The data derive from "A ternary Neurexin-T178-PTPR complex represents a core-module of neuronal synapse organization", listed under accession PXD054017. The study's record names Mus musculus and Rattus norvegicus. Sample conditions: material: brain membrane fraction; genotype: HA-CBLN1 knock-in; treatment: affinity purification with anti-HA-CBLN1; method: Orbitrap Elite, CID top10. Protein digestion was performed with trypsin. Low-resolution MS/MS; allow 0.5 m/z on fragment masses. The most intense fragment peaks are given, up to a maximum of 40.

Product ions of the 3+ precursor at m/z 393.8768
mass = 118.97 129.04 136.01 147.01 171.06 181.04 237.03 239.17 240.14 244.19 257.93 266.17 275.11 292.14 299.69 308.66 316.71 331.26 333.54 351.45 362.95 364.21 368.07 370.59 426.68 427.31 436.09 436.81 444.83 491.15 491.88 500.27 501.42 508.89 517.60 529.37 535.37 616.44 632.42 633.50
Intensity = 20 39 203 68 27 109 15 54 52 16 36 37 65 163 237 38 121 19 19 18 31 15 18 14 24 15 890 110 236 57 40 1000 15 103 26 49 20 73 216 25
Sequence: YQQKPGFSPK (prob. 0.99)
Modifications: none
Matched intensity: 48%
Bonds covered: 4 of 9
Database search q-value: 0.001
Neutral mass: 1178.609 Da
Termini: one end was not made by the enzyme
Stretches of unproven order: Y1-Q2, Q3-K4, G6-P9
Annotation:
147.01 y1+
535.37 y5+
632.42 y6+
316.71 y6++
444.83 y8++
292.14 b2+
129.04 y1-H2O+
500.27 y9-H2O++ or y9-NH3++
136.01 immonium Y
633.50 y6+ iso1